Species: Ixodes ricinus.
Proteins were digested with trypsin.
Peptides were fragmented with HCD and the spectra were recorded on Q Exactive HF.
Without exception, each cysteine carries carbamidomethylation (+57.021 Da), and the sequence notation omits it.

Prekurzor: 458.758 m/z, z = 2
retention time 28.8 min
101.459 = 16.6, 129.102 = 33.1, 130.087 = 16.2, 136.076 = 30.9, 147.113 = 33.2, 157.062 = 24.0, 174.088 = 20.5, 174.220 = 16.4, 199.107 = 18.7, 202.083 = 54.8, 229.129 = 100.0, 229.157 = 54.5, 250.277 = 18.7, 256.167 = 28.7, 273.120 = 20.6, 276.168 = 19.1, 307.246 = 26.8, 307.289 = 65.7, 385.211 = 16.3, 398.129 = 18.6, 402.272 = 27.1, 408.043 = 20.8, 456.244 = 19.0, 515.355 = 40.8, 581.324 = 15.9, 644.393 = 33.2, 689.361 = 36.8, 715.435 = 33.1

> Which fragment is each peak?
129.102 y1-H2O, 130.087 y1-NH3, 147.113 y1, 174.088 a2, 202.083 b2, 256.167 int IAA, 273.120 b3, 385.211 int AEIA, 402.272 y4, 515.355 y5, 644.393 y6, 715.435 y7

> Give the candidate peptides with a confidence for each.
SNAEIAAIK
Probability: 0.99

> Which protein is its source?
Annexin (A0A131Y406), residues 368 to 376; it is shared, with other genes numbering 2.

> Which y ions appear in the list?
y1, y4, y5, y6 and y7.

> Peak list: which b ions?
b2 and b3.

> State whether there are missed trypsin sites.
Zero.